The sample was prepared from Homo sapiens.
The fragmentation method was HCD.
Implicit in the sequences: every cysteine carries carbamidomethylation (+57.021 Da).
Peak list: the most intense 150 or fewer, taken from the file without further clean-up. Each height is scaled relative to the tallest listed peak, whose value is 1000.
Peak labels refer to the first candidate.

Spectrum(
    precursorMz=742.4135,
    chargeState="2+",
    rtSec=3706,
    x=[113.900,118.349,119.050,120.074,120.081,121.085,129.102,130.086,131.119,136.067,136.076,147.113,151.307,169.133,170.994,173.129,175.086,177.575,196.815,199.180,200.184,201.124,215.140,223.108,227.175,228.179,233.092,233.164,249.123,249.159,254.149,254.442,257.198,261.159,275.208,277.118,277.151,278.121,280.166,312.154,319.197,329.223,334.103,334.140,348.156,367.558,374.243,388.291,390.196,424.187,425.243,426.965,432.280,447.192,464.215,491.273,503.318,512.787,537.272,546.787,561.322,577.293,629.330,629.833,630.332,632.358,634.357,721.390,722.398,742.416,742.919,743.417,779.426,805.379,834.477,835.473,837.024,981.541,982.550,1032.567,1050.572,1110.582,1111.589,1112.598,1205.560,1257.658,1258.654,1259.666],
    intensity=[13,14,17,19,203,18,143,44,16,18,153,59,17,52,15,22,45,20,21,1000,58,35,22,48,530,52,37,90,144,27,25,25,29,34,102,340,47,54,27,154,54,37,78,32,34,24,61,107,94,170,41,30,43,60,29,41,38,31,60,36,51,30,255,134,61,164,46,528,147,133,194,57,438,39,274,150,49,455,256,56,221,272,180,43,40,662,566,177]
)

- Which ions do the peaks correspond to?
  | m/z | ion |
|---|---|
| 120.081 | imm. F |
| 121.085 | imm. F isotope |
| 129.102 | y1-H2O |
| 130.086 | y1-NH3 |
| 147.113 | y1 |
| 173.129 | internal LS-CO |
| 199.180 | a2 |
| 200.184 | a2 isotope |
| 201.124 | internal LS |
| 227.175 | b2 |
| 228.179 | b2 isotope |
| 233.164 | internal IF-CO |
| 249.123 | internal FE-CO |
| 257.198 | y2-H2O |
| 261.159 | internal IF |
| 275.208 | y2 |
| 277.118 | internal FE |
| 278.121 | internal FE isotope |
| 334.103 | internal SMD |
| 374.243 | b3 |
| 388.291 | y3 |
| 424.187 | internal FEF |
| 447.192 | internal LSMD |
| 491.273 | y8++ |
| 503.318 | y4 |
| 537.272 | internal IFEF |
| 546.787 | y9-H2O++ |
| 629.330 | y10++ |
| 629.833 | y10++ isotope |
| 630.332 | y10++ 2nd isotope |
| 634.357 | y5 |
| 721.390 | y6 |
| 722.398 | y6 isotope |
| 742.416 | p++ |
| 742.919 | p++ isotope |
| 743.417 | p++ 2nd isotope |
| 834.477 | y7 |
| 835.473 | y7 isotope |
| 981.541 | y8 |
| 982.550 | y8 isotope |
| 1110.582 | y9 |
| 1111.589 | y9 isotope |
| 1112.598 | y9 2nd isotope |
| 1257.658 | y10 |
| 1258.654 | y10 isotope |
| 1259.666 | y10 2nd isotope |

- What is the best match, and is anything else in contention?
  1. LIFEFLSMDLKK - firm